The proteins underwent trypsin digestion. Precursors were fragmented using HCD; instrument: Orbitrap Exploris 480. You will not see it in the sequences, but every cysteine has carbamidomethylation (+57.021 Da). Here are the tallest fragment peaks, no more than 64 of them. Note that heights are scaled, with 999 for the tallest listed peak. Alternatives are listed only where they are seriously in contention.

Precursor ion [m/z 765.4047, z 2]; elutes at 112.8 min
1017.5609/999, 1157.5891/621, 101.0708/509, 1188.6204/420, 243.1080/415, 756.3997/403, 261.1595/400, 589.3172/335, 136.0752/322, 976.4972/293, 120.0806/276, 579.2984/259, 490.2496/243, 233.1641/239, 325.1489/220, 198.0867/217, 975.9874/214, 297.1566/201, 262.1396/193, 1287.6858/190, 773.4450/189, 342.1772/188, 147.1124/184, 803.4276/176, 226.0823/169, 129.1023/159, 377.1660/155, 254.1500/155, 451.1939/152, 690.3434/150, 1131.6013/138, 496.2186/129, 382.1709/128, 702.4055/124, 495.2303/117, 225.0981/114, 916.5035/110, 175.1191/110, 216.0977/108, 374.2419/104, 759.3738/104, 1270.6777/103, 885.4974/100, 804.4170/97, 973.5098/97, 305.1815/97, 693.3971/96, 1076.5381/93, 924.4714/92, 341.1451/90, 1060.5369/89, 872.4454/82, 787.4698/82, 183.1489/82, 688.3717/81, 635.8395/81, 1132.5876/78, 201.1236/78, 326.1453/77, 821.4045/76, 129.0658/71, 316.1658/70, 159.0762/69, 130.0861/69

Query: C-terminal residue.
Residue: lysine (K).

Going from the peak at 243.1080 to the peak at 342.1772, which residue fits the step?
The distance between the peaks is 99.0692, which fits the residue mass of valine (V), 99.0684.

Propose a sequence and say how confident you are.
QNVGNPFAIVLDDK
Reliability: near certain
Not ruled out: none close

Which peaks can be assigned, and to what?
147.1124	y1
262.1396	y2
377.1660	y3
490.2496	y4
589.3172	y5
702.4055	y6
773.4450	y7
1017.5609	y9
1131.6013	y10
1188.6204	y11
1287.6858	y12
243.1080	b2
342.1772	b3
129.1023	y1-H2O
130.0861	y1-NH3
1270.6777	y12-NH3
635.8395	y12-NH3 2+
225.0981	b2-H2O
226.0823	b2-NH3
325.1489	b3-NH3
382.1709	b4-NH3
495.2303	b5-H2O
496.2186	b5-NH3
101.0708	a1
756.3997	p-H2O 2+
316.1658	int(PFA)
120.0806	immonium F

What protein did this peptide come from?
Multifunctional fusion protein (secD, Q1MLH9, Rhizobium johnstonii), residues 284 to 297 (other genes whose proteins hold it: 2).

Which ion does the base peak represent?
m/z 1017.5609, ion y9, the last 9 residues (PFAIVLDDK), charge 1+.

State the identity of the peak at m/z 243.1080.
m/z: 243.1080 | Ion: b2 | Description: the first 2 residues (QN), charge 1+

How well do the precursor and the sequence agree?
Referenced to the computed m/z of 765.4016, the error is +4.1 ppm.